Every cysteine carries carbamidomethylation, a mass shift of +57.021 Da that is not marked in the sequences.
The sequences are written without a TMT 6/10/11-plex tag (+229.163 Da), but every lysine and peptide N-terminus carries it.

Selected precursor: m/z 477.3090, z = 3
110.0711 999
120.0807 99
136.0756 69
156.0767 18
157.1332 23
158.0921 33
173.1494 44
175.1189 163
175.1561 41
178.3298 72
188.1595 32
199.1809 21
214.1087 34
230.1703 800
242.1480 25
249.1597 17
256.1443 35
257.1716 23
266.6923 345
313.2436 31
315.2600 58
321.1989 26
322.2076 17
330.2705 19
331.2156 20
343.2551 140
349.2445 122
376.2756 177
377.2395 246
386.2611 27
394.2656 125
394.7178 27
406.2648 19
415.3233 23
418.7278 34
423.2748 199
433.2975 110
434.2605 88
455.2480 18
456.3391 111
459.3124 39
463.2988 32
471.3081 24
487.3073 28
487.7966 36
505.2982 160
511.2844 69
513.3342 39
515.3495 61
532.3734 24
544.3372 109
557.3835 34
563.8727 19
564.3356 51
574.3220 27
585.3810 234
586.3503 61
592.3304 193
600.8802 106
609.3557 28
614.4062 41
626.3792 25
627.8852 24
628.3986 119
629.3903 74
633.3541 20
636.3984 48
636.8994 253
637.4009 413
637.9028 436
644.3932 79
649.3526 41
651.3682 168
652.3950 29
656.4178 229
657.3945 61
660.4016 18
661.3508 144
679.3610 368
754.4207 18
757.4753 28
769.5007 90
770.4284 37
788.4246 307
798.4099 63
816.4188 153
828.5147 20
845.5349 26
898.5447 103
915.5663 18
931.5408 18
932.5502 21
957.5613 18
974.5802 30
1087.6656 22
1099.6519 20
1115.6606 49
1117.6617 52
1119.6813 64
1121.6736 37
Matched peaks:
175.1189  y1
532.3734  y2
266.6923  y2++
331.2156  y3++
845.5349  y5
423.2748  y5++
974.5802  y6
487.7966  y6++
1087.6656  y7
544.3372  y7++
343.2551  b1
456.3391  b2
585.3810  b3
656.4178  b4
769.5007  b5
898.5447  b6
628.3986  b7++
158.0921  y1-NH3
515.3495  y2-NH3
644.3932  y3-NH3
322.2076  y3-H2O++
757.4753  y4-NH3
828.5147  y5-NH3
957.5613  y6-NH3
315.2600  a1
557.3835  a3
471.3081  parent-H2O+++
230.1703  whole tag
Peptide call: LIEALEKR
Estimated confidence: firm, 99%
Theoretical neutral mass: 1428.9070 Da | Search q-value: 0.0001 | Protein match: Kinesin-like protein KIF23 (KIF23, Q02241) | Protein positions: 497-504 | Organism: Homo sapiens | Neutral mass: 1428.905 Da

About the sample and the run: The specimen is from Homo sapiens. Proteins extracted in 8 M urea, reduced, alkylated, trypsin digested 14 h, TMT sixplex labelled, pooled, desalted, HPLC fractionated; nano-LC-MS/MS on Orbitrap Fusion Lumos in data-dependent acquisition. Experimental condition: material: cultured cells. The peptides come from proteins digested with trypsin. The measurements used Orbitrap Fusion Lumos as the mass spectrometer and HCD for fragmentation.